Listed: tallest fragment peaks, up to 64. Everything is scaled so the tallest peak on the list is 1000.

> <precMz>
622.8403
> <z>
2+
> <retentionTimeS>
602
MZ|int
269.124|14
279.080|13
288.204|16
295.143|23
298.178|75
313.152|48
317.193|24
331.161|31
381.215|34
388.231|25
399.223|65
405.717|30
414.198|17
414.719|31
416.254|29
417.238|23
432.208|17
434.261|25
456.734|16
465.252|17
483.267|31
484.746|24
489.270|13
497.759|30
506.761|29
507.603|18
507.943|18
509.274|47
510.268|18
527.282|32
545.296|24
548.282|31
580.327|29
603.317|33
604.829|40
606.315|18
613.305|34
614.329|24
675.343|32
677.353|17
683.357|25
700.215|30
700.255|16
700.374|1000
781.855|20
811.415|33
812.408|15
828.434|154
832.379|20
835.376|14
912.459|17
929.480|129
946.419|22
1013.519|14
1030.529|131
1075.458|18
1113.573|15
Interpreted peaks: 317.193: y3 +AAR, 388.231: y4 +A, 603.317: y6 +NT, 700.374: y7 +P, 828.434: y8 +Q, 414.719: y8++, 929.480: y9 +T, 1030.529: y10 +T, 417.238: b4, 545.296: b5 +Q, 811.415: y8-NH3, 405.717: y8-H2O++, 912.459: y9-NH3, 456.734: y9-NH3++, 506.761: y10-H2O++, 1113.573: y11-H2O, 298.178: b3-H2O, 399.223: b4-H2O, 527.282: b5-H2O, 295.143: internal PNT-H2O, 313.152: internal PNT, 331.161: internal TTQ, 432.208: internal TTTQ
Top candidate: LTTTQPNTAAAR
Confidence: very likely
Also possible: none
Elemental formula: C51H89N17O19; Calculated monoisotopic mass: 1243.6521 Da; Precursor error: +11.2 ppm; Share of listed intensity explained: 72%; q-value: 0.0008; Protein's organism: Myxococcus xanthus

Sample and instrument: The specimen is from Myxococcus xanthus DK 1622. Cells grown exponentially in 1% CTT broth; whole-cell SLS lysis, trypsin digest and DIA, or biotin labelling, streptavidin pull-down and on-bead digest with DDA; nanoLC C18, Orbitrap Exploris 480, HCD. Sample conditions: strain: DK1622 background; material: cells. Protease used: trypsin. Peptides were fragmented with HCD and the spectra were recorded on Orbitrap Exploris 480.